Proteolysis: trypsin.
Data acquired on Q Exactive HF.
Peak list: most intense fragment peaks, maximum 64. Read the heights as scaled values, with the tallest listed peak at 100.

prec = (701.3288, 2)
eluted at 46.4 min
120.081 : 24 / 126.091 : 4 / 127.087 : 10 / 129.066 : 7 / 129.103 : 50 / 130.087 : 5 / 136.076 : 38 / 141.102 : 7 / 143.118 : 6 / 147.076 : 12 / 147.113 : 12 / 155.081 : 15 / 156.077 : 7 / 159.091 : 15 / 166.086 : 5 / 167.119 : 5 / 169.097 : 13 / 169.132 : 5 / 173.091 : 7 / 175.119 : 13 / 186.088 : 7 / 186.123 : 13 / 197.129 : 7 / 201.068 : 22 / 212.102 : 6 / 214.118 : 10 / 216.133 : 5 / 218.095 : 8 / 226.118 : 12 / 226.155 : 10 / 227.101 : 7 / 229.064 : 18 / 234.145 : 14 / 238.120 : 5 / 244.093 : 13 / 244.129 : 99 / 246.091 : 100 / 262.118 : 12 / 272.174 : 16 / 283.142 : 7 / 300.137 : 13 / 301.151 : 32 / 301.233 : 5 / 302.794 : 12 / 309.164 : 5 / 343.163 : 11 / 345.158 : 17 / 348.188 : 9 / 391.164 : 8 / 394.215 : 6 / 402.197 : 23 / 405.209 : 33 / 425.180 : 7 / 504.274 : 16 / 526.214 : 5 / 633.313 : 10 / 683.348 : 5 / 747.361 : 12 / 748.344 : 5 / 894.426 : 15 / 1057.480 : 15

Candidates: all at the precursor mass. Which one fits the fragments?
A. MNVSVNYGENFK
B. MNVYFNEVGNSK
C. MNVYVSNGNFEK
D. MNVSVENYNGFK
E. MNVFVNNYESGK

Which one? B, MNVYFNEVGNSK. Matches among the b and y ions: 4 for A, 11 for B, 5 for C, 4 for D and 4 for E.

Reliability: firm
Fragment matches: 246.091 (b2), 129.103 (y1-H2O), 136.076 (immonium Y), 405.209 (y4), 120.081 (immonium F), 229.064 (b2-NH3), 345.158 (b3), 504.274 (y5), 894.426 (y8), 1057.480 (y9), 234.145 (y2), 147.113 (y1), 747.361 (y7), 343.163 (internal-NEV), 633.313 (y6), 348.188 (y3), 218.095 (a2), 425.180 (internal-YFN), 130.087 (y1-NH3), 216.133 (y2-H2O)